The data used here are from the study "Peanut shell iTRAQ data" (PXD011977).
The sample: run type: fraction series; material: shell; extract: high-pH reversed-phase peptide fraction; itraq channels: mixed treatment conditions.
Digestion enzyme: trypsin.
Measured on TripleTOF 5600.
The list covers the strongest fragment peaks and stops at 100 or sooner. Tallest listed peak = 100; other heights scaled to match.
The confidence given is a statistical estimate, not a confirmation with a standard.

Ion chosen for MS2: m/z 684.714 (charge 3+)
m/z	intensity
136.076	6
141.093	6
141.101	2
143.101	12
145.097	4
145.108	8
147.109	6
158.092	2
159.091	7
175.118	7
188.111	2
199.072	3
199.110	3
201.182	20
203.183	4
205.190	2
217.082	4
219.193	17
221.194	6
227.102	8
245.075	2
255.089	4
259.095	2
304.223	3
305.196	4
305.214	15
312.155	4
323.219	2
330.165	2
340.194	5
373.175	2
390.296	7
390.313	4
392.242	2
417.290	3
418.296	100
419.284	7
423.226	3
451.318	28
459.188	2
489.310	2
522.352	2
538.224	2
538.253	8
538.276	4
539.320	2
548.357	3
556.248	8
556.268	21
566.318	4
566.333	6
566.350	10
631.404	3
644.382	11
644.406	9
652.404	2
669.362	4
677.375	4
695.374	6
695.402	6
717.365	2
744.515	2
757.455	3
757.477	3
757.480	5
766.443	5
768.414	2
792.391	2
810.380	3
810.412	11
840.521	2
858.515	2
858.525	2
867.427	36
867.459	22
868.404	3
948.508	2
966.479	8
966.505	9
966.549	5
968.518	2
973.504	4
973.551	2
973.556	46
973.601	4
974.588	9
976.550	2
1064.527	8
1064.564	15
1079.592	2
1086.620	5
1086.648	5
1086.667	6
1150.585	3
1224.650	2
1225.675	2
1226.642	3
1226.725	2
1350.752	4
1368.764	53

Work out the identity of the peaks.
305.21 whole tag, 312.16 int LTD-H2O, 330.17 int LTD, 390.30 a(1), 418.30 b(1), 451.32 y(1), 566.35 y(2), 644.38 b(3), 677.38 y(3)-H2O, 695.37 y(3), 757.48 b(4), 792.39 y(4)-H2O, 810.41 y(4), 840.52 b(5)-H2O, 858.53 b(5), 867.43 y(5), 948.51 y(6)-H2O, 966.51 y(6), 973.55 b(6), 1079.59 y(7), 1086.65 b(7)

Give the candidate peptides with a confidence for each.
(+304.21)-IPELTDIVGDEDK(+304.21)
How sure: 0.99

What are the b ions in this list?
b1, b3, b4, b5, b6 and b7.